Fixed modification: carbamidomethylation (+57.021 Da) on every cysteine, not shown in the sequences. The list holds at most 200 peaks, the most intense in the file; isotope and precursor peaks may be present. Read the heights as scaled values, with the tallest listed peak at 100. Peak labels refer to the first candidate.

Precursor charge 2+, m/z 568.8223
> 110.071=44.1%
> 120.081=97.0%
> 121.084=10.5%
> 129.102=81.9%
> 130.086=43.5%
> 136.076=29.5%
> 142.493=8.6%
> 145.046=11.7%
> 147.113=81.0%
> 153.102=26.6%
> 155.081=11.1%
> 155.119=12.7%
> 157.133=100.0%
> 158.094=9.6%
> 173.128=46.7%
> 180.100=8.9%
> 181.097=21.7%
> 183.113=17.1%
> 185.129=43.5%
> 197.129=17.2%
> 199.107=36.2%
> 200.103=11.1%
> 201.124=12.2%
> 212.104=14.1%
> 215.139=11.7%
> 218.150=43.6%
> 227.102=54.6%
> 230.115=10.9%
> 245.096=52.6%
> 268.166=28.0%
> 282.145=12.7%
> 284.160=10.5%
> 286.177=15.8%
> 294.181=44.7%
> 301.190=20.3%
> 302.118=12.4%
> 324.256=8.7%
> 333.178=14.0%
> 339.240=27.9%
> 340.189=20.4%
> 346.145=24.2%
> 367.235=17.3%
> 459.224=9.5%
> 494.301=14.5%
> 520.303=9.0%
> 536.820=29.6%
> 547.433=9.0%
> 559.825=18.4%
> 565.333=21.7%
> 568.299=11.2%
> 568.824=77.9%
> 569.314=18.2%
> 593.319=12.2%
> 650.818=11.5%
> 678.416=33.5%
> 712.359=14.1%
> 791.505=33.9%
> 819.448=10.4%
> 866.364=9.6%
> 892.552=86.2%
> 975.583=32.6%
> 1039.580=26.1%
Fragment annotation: 147.113 y1+ +K, 294.181 y2+ +F, 494.301 y4+ +SL, 565.333 y5+ +A, 678.416 y6+ +L, 791.505 y7+ +L, 892.552 y8+ +T, 1039.580 y9+ +M[+15.9949], 520.303 y9++, 245.096 b2+ +PM[+15.9949], 346.145 b3+ +T, 459.224 b4+ +L, 129.102 y1-H2O+, 130.086 y1-NH3+, 975.583 y9-CH4SO+, 181.097 b2-CH4SO+, 282.145 b3-CH4SO+, 712.359 b7-H2O+, 536.820 precursor-CH4SO++, 559.825 precursor-H2O++, 568.824 precursor++, 120.081 imm F, 121.084 imm F 13C
Best hit: PM[+15.9949]TLLASLFK
Match confidence: high
Next best: nothing close
Elemental formula: C53H89N11O14S
Calculated mass: 1135.6311 Da
Share of listed intensity explained: 51%
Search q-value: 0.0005
Protein match: CCA tRNA nucleotidyltransferase 1, mitochondrial (Trnt1, Q8K1J6)
Species: Mus musculus
Neutral mass: 1135.630 Da

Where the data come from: The study covers Homo sapiens and Mus musculus. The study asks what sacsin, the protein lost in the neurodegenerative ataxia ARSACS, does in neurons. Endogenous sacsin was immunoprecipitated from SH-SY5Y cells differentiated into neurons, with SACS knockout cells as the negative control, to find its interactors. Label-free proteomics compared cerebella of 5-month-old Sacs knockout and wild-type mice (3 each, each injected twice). Sample details: strain: C57BL/6; material: cerebellum; genotype: wild type; extract: whole tissue lysate (8 M urea); method: Orbitrap Exploris 480. Proteins were digested with trypsin. Peptide fragmentation: HCD.